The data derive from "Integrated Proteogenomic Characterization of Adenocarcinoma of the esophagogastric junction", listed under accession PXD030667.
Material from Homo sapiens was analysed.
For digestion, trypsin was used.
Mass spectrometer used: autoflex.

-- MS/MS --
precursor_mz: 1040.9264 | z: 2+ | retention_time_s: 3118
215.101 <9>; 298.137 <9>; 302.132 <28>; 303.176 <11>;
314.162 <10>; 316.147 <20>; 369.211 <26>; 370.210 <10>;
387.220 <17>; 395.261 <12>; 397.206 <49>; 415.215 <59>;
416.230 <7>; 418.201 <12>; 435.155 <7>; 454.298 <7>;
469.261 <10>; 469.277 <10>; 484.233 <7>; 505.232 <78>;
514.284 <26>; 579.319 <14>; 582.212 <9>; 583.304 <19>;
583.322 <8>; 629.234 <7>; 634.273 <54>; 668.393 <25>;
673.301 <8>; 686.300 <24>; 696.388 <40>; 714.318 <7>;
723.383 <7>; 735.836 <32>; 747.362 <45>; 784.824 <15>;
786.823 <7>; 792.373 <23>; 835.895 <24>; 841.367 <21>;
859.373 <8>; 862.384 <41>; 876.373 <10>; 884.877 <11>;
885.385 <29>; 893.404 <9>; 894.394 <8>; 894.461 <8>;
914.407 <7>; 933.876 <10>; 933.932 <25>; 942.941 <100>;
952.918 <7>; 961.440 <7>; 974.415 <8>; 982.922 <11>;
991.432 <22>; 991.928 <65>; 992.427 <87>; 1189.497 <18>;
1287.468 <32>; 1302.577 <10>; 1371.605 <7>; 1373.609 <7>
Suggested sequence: VDSLVS(+79.97)LS(+79.97)EEDLESDQR
Posterior probability: 0.99
Modified residues: phosphorylation on S6 and phosphorylation on S8
Error: +4.6 ppm
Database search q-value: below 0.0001
From protein: A-kinase anchor protein 13 (AKAP13, Q12802)
Location: 1640-1656
Organism: Homo sapiens
Measured neutral mass: 2079.838 Da
Fragment ions:
m/z 992.427: b9-H3PO4
m/z 505.232: y4
m/z 991.928: precursor-H3PO4²⁺
m/z 415.215: b4
m/z 634.273: y5
m/z 397.206: b4-H2O
m/z 747.362: y6
m/z 862.384: y7
m/z 696.388: b7-H3PO4
m/z 1287.468: y10
m/z 302.132: b3
m/z 514.284: b5
m/z 991.432: y8
m/z 841.367: y14-H3PO4²⁺
m/z 316.147: internal DSL
m/z 583.304: b6-H3PO4
m/z 1189.497: y10-H3PO4
m/z 387.220: a4
m/z 784.824: y13-H3PO4²⁺
m/z 418.201: y3
m/z 303.176: y2
m/z 884.877: y15-H3PO4²⁺
m/z 933.876: y15²⁺
m/z 1302.577: y11-H3PO4
m/z 215.101: b2
m/z 298.137: internal DSL-H2O